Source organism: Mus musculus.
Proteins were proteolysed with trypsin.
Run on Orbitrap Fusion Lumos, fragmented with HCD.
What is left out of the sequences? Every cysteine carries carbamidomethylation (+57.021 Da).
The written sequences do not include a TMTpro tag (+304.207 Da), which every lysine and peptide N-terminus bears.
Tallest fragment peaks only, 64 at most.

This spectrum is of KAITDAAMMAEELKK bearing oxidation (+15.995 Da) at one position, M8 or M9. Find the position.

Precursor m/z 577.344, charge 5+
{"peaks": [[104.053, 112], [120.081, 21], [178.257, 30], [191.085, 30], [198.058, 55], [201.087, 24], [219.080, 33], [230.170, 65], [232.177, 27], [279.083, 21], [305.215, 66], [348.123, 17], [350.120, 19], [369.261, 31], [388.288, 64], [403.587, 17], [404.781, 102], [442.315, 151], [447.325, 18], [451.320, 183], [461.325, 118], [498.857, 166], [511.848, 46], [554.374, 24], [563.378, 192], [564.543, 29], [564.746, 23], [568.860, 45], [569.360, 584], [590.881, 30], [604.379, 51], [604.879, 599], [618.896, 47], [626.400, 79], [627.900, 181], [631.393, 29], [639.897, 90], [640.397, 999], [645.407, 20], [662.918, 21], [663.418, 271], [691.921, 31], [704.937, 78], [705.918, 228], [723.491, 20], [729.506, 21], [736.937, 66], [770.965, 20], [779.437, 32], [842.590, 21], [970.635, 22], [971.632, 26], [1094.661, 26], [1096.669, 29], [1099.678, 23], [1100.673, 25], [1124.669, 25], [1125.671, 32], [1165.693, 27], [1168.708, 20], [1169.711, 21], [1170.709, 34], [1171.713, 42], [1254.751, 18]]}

Placement on M9 fits b8²⁺ at 705.918 and y7²⁺ at 736.937; placement on M8 does not. Localized to M9: KAITDAAMM(+15.99)AEELKK.

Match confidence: confident, 99%
Assigned peaks: Imm-M (104.05); int(M(+15.99)A-CO) (191.09); int(AE) (201.09); int(M(+15.99)A) (219.08); int(MM(+15.99)) (279.08); cleaved tag (305.22); int(M(+15.99)AE) (348.12); int(AMM(+15.99)) (350.12); b1²⁺ (369.26); b2²⁺ (404.78); y2²⁺ (442.32); y1 (451.32); b3²⁺ (461.33); y3²⁺ (498.86); b4²⁺ (511.85); y4-H2O²⁺ (554.37); y4²⁺ (563.38); p-CH4SO⁵⁺ (564.54); p-CH4SO⁵⁺ iso1 (564.75); b5²⁺ (569.36); b6²⁺ (604.88); y5-H2O²⁺ (618.90); y5²⁺ (627.90); b7-H2O²⁺ (631.39); b7²⁺ (640.40); y6²⁺ (663.42); y7-CH4SO²⁺ (704.94); b8²⁺ (705.92); y7²⁺ (736.94); b9²⁺ (779.44)